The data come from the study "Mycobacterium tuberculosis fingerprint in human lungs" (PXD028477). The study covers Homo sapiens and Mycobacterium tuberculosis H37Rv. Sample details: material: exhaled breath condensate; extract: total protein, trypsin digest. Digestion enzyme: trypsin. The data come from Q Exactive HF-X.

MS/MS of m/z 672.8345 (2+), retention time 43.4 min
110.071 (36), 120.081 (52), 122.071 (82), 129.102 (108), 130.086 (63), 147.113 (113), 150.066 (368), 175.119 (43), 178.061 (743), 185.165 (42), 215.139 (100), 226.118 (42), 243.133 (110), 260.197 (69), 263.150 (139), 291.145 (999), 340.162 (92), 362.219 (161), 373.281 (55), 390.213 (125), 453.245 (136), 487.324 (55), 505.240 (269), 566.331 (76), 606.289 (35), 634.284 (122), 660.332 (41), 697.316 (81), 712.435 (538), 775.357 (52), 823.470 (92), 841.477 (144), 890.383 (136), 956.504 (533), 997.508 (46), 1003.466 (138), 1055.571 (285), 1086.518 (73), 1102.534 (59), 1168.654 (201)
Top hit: ELVLDDELENR
Chance of being right: 0.90
PTMs: none
Formula: C56H93N15O23
Error: -1.8 ppm
Bond coverage: 6 of 10
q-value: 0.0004
Organism: Mycobacterium tuberculosis
Measured neutral mass: 1343.654 Da
Order not fixed by the main ion series: E1-L2, E7-N10
Fragment annotation: 1003.466 is y8, 890.383 is y7, 243.133 is b2, 215.139 is a2, 1102.534 is y9, 775.357 is y6, 175.119 is y1, 660.332 is y5